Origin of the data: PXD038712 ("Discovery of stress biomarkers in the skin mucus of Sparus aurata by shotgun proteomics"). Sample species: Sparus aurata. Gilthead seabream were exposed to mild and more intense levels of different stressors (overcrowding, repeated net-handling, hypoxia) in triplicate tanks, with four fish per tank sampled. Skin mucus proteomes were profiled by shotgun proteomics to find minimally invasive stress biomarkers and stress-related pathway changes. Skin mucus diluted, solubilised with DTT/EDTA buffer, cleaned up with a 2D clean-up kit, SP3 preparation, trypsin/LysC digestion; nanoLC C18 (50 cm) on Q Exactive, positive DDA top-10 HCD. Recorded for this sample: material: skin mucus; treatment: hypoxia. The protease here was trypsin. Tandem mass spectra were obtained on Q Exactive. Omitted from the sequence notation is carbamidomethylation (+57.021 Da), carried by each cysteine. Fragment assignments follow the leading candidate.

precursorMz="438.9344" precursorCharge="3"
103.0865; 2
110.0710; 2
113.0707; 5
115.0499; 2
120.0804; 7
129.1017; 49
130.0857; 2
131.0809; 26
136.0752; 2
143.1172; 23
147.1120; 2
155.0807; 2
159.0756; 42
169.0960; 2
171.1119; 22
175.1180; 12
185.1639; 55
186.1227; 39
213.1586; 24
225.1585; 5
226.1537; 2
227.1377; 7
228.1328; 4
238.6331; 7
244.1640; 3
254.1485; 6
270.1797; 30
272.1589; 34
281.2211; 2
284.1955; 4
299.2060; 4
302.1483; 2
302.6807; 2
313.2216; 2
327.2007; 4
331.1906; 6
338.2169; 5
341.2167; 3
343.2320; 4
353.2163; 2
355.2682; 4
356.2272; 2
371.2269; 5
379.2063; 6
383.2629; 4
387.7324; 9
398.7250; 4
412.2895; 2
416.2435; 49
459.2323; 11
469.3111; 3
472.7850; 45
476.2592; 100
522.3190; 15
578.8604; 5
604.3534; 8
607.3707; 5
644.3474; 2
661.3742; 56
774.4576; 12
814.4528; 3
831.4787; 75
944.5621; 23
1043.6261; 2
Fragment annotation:
- y1 +R, 175.1180
- b3 +IKN, 356.2272
- b5 +TF, 604.3534
- b5++, 302.6807
- b6 +G, 661.3742
- b6++, 331.1906
- b7 +I, 774.4576
- b7++, 387.7324
- b9 +RL, 1043.6261
- b9++, 522.3190
- b2-NH3, 225.1585
- b3-H2O, 338.2169
- b6-NH3, 644.3474
- imm F, 120.0804
Possible peptides:
* IKNTFGIRLPR, probability 30%
* ASLFLPRVLGNK, probability 5%
Observed mass: 1313.781 Da